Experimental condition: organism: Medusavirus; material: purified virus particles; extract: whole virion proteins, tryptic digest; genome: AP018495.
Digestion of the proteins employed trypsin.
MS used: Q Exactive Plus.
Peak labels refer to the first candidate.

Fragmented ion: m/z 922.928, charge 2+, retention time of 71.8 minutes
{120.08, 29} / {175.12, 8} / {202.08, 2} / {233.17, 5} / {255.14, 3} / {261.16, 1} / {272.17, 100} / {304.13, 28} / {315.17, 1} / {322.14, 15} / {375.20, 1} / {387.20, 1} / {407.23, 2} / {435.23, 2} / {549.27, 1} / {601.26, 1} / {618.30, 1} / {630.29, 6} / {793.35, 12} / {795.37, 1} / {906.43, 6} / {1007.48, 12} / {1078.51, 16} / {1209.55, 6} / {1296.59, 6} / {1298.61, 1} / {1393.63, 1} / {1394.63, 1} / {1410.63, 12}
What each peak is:
272.17: y2
120.08: imm. F
304.13: b3-H2O
1078.51: y9
322.14: b3
793.35: y6
1007.48: y8
1410.63: y12
175.12: y1
630.29: y5
906.43: y7
1209.55: y10
1296.59: y11
233.17: int(FI-CO)
255.14: y2-NH3
202.08: int(NS)
407.23: a4
435.23: b4
315.17: int(INS)
375.20: int(FIN)
549.27: b5
387.20: y3
261.16: int(FI)
Assignment: SSFINSMATLYNEDPR
Estimated confidence: 99%
Modifications: none
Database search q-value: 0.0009
Observed mass: 1843.841 Da